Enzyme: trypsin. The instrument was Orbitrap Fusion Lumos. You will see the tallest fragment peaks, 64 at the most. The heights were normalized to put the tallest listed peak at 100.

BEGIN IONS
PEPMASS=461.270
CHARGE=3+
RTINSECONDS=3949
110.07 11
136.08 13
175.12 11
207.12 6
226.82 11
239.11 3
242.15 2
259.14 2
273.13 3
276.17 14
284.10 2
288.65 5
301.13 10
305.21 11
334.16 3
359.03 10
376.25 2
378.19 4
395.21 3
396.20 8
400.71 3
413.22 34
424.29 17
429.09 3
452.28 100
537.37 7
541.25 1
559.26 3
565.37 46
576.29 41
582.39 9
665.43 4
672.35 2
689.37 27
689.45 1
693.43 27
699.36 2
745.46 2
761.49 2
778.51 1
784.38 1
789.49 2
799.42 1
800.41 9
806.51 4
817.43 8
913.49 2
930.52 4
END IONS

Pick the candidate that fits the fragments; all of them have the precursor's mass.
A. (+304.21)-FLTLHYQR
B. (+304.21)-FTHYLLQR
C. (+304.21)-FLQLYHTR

Option C, (+304.21)-FLQLYHTR.

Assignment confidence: confident, 99%
Identified fragments: 110.07 is imm H | 136.08 is imm Y | 175.12 is y1 | 207.12 is y3²⁺ | 239.11 is internal HT | 242.15 is internal LQ | 259.14 is y2-NH3 | 273.13 is internal YH-CO | 276.17 is y2 | 288.65 is y4²⁺ | 301.13 is internal YH | 305.21 is tag ion | 395.21 is y3-H2O | 396.20 is y3-NH3 | 400.71 is y6-NH3²⁺ | 413.22 is y3 | 424.29 is a1 | 452.28 is b1 | 537.37 is a2 | 559.26 is y4-NH3 | 565.37 is b2 | 576.29 is y4 | 665.43 is a3 | 672.35 is y5-NH3 | 689.37 is y5 | 693.43 is b3 | 778.51 is a4 | 789.49 is b4-NH3 | 799.42 is y6-H2O | 800.41 is y6-NH3 | 806.51 is b4 | 817.43 is y6 | 913.49 is y7-NH3 | 930.52 is y7